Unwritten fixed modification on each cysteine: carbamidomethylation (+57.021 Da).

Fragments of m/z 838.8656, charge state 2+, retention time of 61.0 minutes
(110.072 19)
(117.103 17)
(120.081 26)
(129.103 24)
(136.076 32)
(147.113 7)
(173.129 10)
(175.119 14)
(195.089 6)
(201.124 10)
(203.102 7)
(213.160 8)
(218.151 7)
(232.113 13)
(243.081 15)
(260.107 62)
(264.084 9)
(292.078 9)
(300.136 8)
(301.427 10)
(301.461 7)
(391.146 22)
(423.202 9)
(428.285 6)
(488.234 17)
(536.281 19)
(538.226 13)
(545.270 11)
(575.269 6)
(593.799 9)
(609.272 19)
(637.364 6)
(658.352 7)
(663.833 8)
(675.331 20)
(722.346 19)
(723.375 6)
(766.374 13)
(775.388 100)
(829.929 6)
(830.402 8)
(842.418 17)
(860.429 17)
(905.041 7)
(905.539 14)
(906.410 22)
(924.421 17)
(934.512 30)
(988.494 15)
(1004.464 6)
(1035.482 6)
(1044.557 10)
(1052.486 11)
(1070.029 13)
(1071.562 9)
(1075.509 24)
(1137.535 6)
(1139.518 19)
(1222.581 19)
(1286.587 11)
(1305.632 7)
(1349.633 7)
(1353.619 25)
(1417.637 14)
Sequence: VCMFSQW[Oxidation]IADTM[Oxidation]R
Probability: 99%
Elemental formula: C71H109N19O22S3
Calculated monoisotopic mass: 1675.7157 Da
Share of listed intensity explained: 37%
Residues whose order the peaks leave open: V1-C2, T11-M12
Fragment annotation: 175.119 (y1 +R); 423.202 (y3 +TM[Oxidation]); 609.272 (y5 +AD); 722.346 (y6 +I); 924.421 (y7 +W[Oxidation]); 1052.486 (y8 +Q); 1286.587 (y10 +FS); 1417.637 (y11 +M); 260.107 (b2 +VC); 391.146 (b3 +M); 538.226 (b4 +F); 1139.518 (b9); 545.270 (y5-CH4SO); 658.352 (y6-CH4SO); 860.429 (y7-CH4SO); 906.410 (y7-H2O); 988.494 (y8-CH4SO); 1222.581 (y10-CH4SO); 232.113 (a2); 120.081 (imm. F)

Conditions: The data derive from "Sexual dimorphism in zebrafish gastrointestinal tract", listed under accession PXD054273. Sample source (organism): Danio rerio. The sample: material: gastrointestinal tract. The digest was prepared with trypsin. These are HCD spectra acquired on Q Exactive HF.